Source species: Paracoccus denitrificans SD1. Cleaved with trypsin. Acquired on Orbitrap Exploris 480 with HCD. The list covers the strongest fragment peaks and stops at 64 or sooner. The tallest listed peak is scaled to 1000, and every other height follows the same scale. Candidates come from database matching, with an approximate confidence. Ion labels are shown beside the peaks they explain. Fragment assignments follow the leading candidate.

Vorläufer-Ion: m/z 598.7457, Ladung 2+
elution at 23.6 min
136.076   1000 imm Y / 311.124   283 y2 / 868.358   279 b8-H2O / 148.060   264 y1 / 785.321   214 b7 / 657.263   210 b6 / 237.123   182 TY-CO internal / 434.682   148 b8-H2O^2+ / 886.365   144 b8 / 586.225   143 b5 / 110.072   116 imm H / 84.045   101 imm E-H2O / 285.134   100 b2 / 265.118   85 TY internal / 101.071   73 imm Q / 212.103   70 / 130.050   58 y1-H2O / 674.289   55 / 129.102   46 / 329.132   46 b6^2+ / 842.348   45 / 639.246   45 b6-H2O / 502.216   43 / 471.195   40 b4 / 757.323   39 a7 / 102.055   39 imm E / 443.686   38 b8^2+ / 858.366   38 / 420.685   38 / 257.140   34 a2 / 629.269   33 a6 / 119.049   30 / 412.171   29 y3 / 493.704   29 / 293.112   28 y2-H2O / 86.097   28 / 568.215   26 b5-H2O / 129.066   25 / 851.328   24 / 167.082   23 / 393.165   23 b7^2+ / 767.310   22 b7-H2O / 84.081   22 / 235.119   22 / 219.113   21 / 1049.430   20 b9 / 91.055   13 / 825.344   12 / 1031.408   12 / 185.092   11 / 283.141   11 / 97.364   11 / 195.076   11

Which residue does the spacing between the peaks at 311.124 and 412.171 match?
The step is 101.047; threonine (T) has residue mass 101.048 and matches it.

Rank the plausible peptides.
HFGEDAQTYE (prob. 99%)